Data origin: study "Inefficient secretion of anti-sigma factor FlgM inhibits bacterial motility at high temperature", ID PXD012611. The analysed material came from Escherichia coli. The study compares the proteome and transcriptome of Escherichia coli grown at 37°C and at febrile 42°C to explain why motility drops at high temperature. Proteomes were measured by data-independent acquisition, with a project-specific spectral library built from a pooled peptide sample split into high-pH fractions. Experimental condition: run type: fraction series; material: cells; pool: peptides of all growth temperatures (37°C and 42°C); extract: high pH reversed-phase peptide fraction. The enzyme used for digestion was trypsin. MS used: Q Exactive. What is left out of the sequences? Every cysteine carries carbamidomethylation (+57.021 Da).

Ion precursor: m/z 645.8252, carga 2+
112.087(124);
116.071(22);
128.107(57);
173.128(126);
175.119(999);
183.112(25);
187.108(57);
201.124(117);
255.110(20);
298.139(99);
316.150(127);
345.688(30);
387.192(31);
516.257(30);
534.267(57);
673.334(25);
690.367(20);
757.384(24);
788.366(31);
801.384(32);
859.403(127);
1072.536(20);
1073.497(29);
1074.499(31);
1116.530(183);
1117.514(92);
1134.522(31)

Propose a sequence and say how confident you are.
VTDVADRFPDR
ID confidence: 99%

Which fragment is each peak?
y(1)	175.119
b(10)	1116.530
y(7)-NH3	859.403
b(3)	316.150
a(2)	173.128
immonium R-NH3	112.087
b(2)	201.124
b(3)-H2O	298.139
y(4)	534.267
y(6)-NH3	788.366
y(9)-NH3 iso1	1074.499
y(5)²⁺	345.688
y(4)-H2O	516.257
y(9)-NH3	1073.497
b(2)-H2O	183.112
b(7)	757.384
y(5)	690.367

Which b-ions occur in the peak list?
b2, b3, b7 and b10.

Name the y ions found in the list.
y1, y4 and y5.

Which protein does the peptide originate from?
Glycerophosphodiester phosphodiesterase, periplasmic (glpQ, P09394), residues 85 to 95.

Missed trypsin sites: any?
1: after R7.